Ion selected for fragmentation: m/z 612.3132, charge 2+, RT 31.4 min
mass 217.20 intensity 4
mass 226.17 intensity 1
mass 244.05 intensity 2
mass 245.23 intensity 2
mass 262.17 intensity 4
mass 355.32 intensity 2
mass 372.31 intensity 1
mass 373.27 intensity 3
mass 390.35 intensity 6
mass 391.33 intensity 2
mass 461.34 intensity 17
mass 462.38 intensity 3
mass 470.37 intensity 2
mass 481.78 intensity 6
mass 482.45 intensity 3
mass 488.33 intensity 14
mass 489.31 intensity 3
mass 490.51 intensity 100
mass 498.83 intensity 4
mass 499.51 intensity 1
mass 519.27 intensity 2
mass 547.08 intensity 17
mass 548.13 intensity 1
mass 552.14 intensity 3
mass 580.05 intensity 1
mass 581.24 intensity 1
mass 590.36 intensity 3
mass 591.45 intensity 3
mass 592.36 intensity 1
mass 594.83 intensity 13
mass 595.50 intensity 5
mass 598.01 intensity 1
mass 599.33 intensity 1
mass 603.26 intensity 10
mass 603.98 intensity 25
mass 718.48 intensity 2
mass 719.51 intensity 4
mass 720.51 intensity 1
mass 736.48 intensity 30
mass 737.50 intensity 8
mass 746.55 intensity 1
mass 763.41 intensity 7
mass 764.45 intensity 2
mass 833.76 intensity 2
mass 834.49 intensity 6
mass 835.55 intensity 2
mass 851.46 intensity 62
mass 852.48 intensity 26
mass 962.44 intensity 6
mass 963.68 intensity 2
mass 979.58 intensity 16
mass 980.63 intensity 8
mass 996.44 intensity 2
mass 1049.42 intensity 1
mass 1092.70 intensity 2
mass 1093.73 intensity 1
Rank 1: MLKDQFAQSR - 0.99
PTMs: none; Theoretical neutral mass: 1222.6128 Da; Error: -0.8 ppm; Bonds covered: 7 of 9; Stretches of unproven order: Q5-F6, S9-R10
Peak labels:
ion	m/z
a2	217.20
y2	262.17
y3	390.35
y3 isotope	391.33
y4	461.34
y4 isotope	462.38
b4	488.33
b4 isotope	489.31
y8++	490.51
y9++	547.08
y5-H2O	590.36
y5-NH3	591.45
y5-NH3 isotope	592.36
precursor-H2O++	603.26
y6-NH3	719.51
y6-NH3 isotope	720.51
y6	736.48
y6 isotope	737.50
b6	763.41
b6 isotope	764.45
y7	851.46
y7 isotope	852.48
y8	979.58
y8 isotope	980.63

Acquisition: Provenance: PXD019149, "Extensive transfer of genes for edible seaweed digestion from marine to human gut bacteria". This one is from Bacteroides thetaiotaomicron. Sample details: strain: 3731. Digestion was done with trypsin. Instrument = LTQ Orbitrap Classic; fragmentation = CID. Expect fragment mass errors of up to 0.5 m/z.